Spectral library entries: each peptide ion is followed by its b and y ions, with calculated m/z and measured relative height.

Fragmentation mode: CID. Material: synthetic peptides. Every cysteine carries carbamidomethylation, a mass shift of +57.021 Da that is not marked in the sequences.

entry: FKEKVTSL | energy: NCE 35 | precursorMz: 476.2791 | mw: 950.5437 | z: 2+
(219.134,12) = y2
(276.171,30) = b2
(320.182,6) = y3
(367.216,2) = b6 2+
(402.745,26) = y7 2+
(405.213,9) = b3
(410.732,21) = b7 2+
(419.250,14) = y4
(533.308,6) = b4
(547.345,14) = y5
(632.377,9) = b5
(676.388,100) = y6
(733.424,16) = b6
(804.483,3) = y7
(820.456,7) = b7
END

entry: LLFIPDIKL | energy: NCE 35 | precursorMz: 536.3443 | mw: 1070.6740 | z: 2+
(227.175,37) = b2
(260.197,4) = y2
(373.281,6) = y3
(374.244,27) = b3
(423.260,14) = y7 2+
(470.797,58) = b8 2+
(479.802,13) = y8 2+
(487.328,38) = b4
(488.308,14) = y4
(585.361,60) = y5
(698.445,21) = y6
(699.408,9) = b6
(812.492,5) = b7
(845.513,100) = y7
(940.587,8) = b8
(958.597,4) = y8
END

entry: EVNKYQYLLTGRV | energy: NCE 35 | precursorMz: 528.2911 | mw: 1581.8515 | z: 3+
(166.108,11) = y3 2+
(216.632,2) = y4 2+
(229.118,4) = b2
(273.174,7) = y5 2+
(274.187,2) = y2
(329.716,9) = y6 2+
(331.209,63) = y3
(343.161,4) = b3
(381.693,7) = b6 2+
(411.248,11) = y7 2+
(432.257,100) = y4
(463.224,24) = b7 2+
(471.256,13) = b4
(475.277,7) = y8 2+
(519.766,70) = b8 2+
(545.341,83) = y5
(556.809,7) = y9 2+
(576.308,48) = b9 2+
(626.832,41) = b10 2+
(634.320,4) = b5
(655.343,9) = b11 2+
(658.425,15) = y6
(677.878,26) = y11 2+
(727.412,4) = y12 2+
(733.394,17) = b12 2+
(762.378,7) = b6
(821.488,7) = y7
(925.441,11) = b7
(1038.526,4) = b8
END

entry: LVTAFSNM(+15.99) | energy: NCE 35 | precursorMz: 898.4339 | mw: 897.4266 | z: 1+
(280.096,3) = y2
(367.128,23) = y3
(385.245,4) = b4
(514.197,87) = y4
(532.313,38) = b5
(585.234,35) = y5
(619.345,24) = b6
(686.281,100) = y6
(733.388,34) = b7
(785.350,11) = y7
END

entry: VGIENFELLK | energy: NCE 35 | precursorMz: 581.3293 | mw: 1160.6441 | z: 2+
(260.197,10) = y2
(270.181,10) = b3
(373.281,16) = y3
(399.224,13) = b4
(446.742,1) = y7 2+
(502.324,23) = y4
(503.284,77) = y8 2+
(513.267,5) = b5
(531.795,7) = y9 2+
(649.392,26) = y5
(660.335,3) = b6
(763.435,79) = y6
(789.378,6) = b7
(892.477,100) = y7
(902.462,11) = b8
(1005.562,19) = y8
(1015.546,16) = b9
(1062.583,40) = y9
END

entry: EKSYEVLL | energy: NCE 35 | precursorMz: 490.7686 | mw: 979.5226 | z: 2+
(245.186,73) = y2
(258.145,3) = b2
(344.254,27) = y3
(345.177,6) = b3
(368.679,6) = b6 2+
(425.221,100) = b7 2+
(473.297,57) = y4
(508.240,5) = b4
(636.360,3) = y5
(637.283,11) = b5
(723.392,10) = y6
(736.351,57) = b6
(849.435,98) = b7
(851.487,3) = y7
END

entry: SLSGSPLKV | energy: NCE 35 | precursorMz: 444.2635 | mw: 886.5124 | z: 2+
(201.123,32) = b2
(246.181,6) = y2
(288.155,5) = b3
(344.205,3) = y7 2+
(359.265,2) = y3
(385.724,15) = b8 2+
(400.747,2) = y8 2+
(432.209,5) = b5
(456.318,10) = y4
(543.350,3) = y5
(600.372,8) = y6
(642.346,9) = b7
(687.404,100) = y7
(770.441,19) = b8
END

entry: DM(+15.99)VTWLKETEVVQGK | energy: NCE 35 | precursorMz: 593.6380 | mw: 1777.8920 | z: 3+
(204.134,1) = y2
(263.070,12) = b2
(265.668,1) = y5 2+
(330.190,2) = y6 2+
(332.193,4) = y3
(362.138,9) = b3
(380.714,6) = y7 2+
(431.261,11) = y4
(445.235,5) = y8 2+
(463.186,9) = b4
(509.282,12) = y9 2+
(510.247,12) = b8 2+
(530.330,58) = y5
(560.771,10) = b9 2+
(565.824,31) = y10 2+
(625.292,10) = b10 2+
(649.265,4) = b5
(658.864,18) = y11 2+
(659.372,28) = y6
(674.826,7) = b11 2+
(709.388,69) = y12 2+
(724.361,7) = b12 2+
(758.922,100) = y13 2+
(760.420,25) = y7
(762.349,10) = b6
(788.390,7) = b13 2+
(816.901,23) = b14 2+
(832.440,4) = y14 2+
(889.463,6) = y8
(890.444,3) = b7
(1017.557,2) = y9
(1019.487,3) = b8
(1130.642,1) = y10
(1249.577,1) = b10
END

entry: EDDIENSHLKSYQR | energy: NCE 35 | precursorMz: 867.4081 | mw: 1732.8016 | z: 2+
(360.104,5) = b3
(466.241,10) = y3
(509.775,2) = y8 2+
(527.228,2) = b9 2+
(553.273,63) = y4
(566.797,17) = y9 2+
(602.230,5) = b5
(631.318,10) = y10 2+
(681.368,49) = y5
(687.860,83) = y11 2+
(716.273,2) = b6
(745.373,100) = y12 2+
(794.452,34) = y6
(803.305,41) = b7
(931.511,29) = y7
(940.364,12) = b8
(1018.543,22) = y8
(1053.448,29) = b9
(1132.586,29) = y9
(1181.543,17) = b10
(1261.628,15) = y10
(1559.697,7) = b13
END

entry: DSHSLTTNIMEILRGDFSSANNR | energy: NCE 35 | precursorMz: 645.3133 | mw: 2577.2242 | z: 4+
(281.141,5) = y5 2+
(289.162,2) = y2
(324.657,6) = y6 2+
(375.179,1) = y10 3+
(398.191,6) = y7 2+
(403.205,22) = y3
(412.874,1) = y11 3+
(427.157,1) = b4
(428.693,7) = b8 2+
(455.704,1) = y8 2+
(474.242,23) = y4
(484.215,3) = y9 2+
(485.235,62) = b9 2+
(493.583,2) = y13 3+
(537.263,22) = y14 3+
(537.943,44) = b14 3+
(550.756,36) = b10 2+
(556.951,2) = b15 3+
(561.274,36) = y5
(562.266,28) = y10 2+
(574.958,7) = y15 3+
(595.293,7) = b16 3+
(612.972,6) = y16 3+
(615.277,13) = b11 2+
(618.808,17) = y11 2+
(648.306,2) = y6
(671.819,12) = b12 2+
(673.326,43) = b18 3+
(675.350,42) = y12 2+
(680.337,2) = y18 3+
(702.337,4) = b19 3+
(726.016,4) = b20 3+
(728.361,13) = b13 2+
(739.871,92) = y13 2+
(742.337,3) = b7
(747.043,2) = y20 3+
(764.030,2) = b21 3+
(795.374,6) = y7
(802.045,1) = b22 3+
(805.391,100) = y14 2+
(806.412,65) = b14 2+
(834.922,3) = b15 2+
(856.380,22) = b8
(861.933,10) = y15 2+
(892.436,75) = b16 2+
(910.401,2) = y8
(918.955,2) = y16 2+
(965.970,39) = b17 2+
(967.423,25) = y9
(969.464,28) = b9
(1009.486,15) = b18 2+
(1053.002,3) = b19 2+
(1100.504,2) = b10
(1229.547,3) = b11
END